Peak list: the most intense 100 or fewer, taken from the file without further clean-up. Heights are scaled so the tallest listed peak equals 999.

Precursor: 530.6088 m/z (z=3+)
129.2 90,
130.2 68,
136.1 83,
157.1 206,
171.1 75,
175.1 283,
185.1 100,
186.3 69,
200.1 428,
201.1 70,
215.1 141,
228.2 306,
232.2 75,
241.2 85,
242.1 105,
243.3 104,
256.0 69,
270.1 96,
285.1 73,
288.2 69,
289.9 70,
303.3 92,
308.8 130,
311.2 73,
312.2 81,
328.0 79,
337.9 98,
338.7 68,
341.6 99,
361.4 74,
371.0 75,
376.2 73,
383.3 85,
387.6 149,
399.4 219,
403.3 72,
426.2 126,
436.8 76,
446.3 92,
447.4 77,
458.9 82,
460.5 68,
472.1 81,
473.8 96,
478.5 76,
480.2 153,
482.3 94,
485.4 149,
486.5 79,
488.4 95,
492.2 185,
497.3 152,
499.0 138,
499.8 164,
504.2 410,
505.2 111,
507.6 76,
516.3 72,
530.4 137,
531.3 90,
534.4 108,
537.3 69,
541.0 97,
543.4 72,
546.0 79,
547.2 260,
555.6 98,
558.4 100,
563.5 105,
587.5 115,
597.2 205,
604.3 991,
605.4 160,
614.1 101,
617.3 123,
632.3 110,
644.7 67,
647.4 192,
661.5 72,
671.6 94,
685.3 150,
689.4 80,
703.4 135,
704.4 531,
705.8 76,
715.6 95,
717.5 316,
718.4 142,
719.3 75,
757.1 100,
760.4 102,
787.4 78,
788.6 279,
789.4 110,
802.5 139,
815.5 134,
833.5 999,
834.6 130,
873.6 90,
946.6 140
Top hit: AGGPYDAAVALGC[Carbamidomethyl]VIR
Estimated probability: 99%
Elemental formula: C69H112N20O21S | Precursor error: +0.9 ppm | Bond coverage: 10 of 15 | Species: Methylorubrum extorquens | Residues the ladder does not order: A1-G2, G3-Y5, D6-A7, C13-V14
Fragment matches:
- 175.1: y1
- 288.2: y2
- 547.2: y4
- 604.3: y5
- 717.5: y6
- 788.6: y7
- 480.2: y9++
- 129.2: b2
- 446.3: b5
- 632.3: b7
- 703.4: b8
- 802.5: b9
- 873.6: b10
- 157.1: y1-H2O
- 543.4: b6-H2O
- 136.1: imm Y
- 605.4: y5 13C
- 718.4: y6 13C
- 789.4: y7 13C

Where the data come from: The biological source of the sample is Methylorubrum extorquens PA1. Peptides were produced with trypsin as the protease. How were the spectra acquired? On Orbitrap Fusion, using HCD. Fragment tolerance: 0.5 m/z.